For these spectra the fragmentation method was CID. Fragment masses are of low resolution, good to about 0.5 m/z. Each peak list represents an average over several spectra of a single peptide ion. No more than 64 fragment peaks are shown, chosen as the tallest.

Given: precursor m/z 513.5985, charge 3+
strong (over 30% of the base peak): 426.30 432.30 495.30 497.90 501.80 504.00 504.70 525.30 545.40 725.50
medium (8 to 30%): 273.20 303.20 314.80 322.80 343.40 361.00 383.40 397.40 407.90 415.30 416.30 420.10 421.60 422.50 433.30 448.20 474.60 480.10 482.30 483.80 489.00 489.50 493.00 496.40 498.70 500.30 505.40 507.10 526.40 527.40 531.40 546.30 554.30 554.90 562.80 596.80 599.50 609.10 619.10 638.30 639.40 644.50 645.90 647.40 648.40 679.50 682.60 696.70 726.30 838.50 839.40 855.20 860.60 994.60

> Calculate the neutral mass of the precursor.
1537.774 Da, the result of (m/z minus 1.00728) times 3.

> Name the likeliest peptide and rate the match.
  EHLGLETDVLEQR (0.99)

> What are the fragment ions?
y2 (303.20); y3-NH3 (415.30); y3 (432.30); y3 iso1 (433.30); b8++ (448.20); y8++ (495.30); b9++ (497.90); y4 (545.40); y4 iso1 (546.30); b10++ (554.30); b11++ (619.10); y5 (644.50); b6 (679.50); y7 (860.60); b9 (994.60)

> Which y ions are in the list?
y2, y3, y4, y5, y7 and y8.

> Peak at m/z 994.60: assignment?
m/z 994.60 is labelled b9, which refers to the first 9 residues (EHLGLETDV), charge 1+.

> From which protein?
Phospholipase D1 (pld1, Q09706), residues 1012 to 1024.